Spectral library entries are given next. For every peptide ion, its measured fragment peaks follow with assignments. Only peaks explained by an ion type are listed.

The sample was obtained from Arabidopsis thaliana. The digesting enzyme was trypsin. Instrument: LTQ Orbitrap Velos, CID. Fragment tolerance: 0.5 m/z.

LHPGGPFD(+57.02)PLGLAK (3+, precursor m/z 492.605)
299.9: 140 y6^2;
331.3: 25 y3;
385.9: 171 y7^2;
388.3: 56 y4;
439.9: 999 b8^2;
507.9: 36 y9^2;
573.4: 37 b11^2;
598.4: 749 y6;
599.4: 210 y6 M+1;
613.5: 91 y12^2;
706.4: 61 b7;
707.5: 33 b7 M+1;
770.5: 70 y7;
878.5: 70 b8;
879.5: 39 b8 M+1
Chance of being right: 90%